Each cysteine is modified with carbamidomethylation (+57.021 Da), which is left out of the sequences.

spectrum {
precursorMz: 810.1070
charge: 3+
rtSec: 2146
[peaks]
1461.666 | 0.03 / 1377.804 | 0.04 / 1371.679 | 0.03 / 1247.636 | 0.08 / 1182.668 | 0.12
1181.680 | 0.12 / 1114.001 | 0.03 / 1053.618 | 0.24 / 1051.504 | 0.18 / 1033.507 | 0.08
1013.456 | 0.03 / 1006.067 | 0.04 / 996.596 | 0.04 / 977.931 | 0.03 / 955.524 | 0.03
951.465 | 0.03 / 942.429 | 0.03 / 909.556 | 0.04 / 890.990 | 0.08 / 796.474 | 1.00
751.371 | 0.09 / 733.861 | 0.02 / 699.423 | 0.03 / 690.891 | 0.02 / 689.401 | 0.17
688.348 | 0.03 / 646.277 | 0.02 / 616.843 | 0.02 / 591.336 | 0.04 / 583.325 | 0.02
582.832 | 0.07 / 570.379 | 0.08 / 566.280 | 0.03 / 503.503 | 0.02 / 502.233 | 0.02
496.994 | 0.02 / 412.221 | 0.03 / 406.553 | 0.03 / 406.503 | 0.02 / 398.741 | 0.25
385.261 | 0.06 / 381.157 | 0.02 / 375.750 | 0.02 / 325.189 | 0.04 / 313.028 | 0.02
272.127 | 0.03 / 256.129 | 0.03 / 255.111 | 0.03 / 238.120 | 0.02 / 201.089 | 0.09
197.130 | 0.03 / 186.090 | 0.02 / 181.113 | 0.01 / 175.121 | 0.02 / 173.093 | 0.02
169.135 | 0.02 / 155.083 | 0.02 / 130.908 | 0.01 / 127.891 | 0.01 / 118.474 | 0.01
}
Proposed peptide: GPTYTKGSASTPVQGSIPEGKPLR (0.99)
Formula: C106H174N30O35
Error: +9.6 ppm
Bonds covered: 13 of 23
Protein match: Arf-GAP domain and FG repeat-containing protein 2 (AGFG2, O95081)
Protein positions: 153-176
Species: Homo sapiens
Peak identities: y1 +R at 175.12 | y3 +PL at 385.26 | y5 +GK at 570.38 | y6 +E at 699.42 | y7 +P at 796.47 | y7++ at 398.74 | y8 +I at 909.56 | y9 +S at 996.60 | y10 +G at 1053.62 | y11 +Q at 1181.68 | y11++ at 591.34 | y13 +PV at 1377.80 | y13++ at 689.40 | y18++ at 890.99 | b2 +GP at 155.08 | b3 +T at 256.13 | b11 at 1051.50 | b13 +PV at 1247.64 | b14++ +Q at 688.35 | y11-NH3++ at 582.83 | b3-H2O at 238.12 | b5-H2O at 502.23 | b11-H2O at 1033.51 | b12-NH3++ at 566.28 | b16-H2O++ at 751.37 | internal-PV-CO at 169.14 | internal-QG at 186.09 | internal-PV at 197.13 | internal-PVQ at 325.19 | internal-PEGK at 412.22

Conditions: This one is from Homo sapiens. The proteins had been digested by trypsin. Frag. method: HCD.